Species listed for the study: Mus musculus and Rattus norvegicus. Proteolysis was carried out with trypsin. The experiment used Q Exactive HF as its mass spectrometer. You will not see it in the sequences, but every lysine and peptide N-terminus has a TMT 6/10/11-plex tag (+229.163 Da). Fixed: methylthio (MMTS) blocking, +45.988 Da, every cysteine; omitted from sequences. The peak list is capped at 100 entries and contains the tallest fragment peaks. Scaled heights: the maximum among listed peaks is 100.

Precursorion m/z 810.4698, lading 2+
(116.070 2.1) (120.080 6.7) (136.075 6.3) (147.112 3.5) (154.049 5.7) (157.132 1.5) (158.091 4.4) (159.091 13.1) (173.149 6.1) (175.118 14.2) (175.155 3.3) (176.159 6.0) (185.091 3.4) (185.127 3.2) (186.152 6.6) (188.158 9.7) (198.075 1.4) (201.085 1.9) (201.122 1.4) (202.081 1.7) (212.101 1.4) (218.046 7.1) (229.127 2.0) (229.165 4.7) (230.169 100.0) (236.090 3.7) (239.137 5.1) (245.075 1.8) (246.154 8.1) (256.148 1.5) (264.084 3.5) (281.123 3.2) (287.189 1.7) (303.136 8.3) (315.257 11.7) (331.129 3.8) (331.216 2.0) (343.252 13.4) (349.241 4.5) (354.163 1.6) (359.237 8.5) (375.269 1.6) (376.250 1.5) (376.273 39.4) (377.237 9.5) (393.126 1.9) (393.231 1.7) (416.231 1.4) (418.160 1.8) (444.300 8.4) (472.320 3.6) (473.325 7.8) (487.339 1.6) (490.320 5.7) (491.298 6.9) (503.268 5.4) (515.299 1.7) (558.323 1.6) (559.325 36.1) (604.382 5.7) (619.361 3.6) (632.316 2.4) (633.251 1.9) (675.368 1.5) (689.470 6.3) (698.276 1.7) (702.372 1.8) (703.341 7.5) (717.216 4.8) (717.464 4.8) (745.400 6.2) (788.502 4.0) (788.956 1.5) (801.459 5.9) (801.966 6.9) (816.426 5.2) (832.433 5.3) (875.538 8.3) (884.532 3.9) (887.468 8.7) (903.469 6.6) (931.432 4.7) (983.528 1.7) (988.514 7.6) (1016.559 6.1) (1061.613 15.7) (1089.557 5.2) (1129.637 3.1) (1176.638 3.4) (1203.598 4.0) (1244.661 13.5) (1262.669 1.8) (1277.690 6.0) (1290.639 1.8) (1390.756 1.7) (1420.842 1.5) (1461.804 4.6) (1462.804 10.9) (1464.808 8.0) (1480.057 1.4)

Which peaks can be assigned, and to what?
- 159.091: W immonium
- 230.169: intact tag
- 315.257: a1
- 343.252: b1
- 376.273: y1
- 444.300: b2
- 491.298: y2
- 559.325: b3
- 604.382: y3
- 717.464: y4
- 745.400: b4
- 788.502: y5
- 801.459: p-H2O^2
- 801.966: p-H2O^2 13C
- 832.433: b5
- 875.538: y6
- 903.469: b6
- 1016.559: b7
- 1061.613: y7
- 1129.637: b8
- 1176.638: y8
- 1244.661: b9
- 1277.690: y9

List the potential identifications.
LTDWSALLDK
Confidence in the match: almost certain
Lower-ranked matches: none
Looks chimeric with: FLEM(ox)CDDLLAR (2+), giving y1 175.118, y2 246.154, y3 359.237, y4 472.320, b2 490.320, b3 619.361, y6 702.372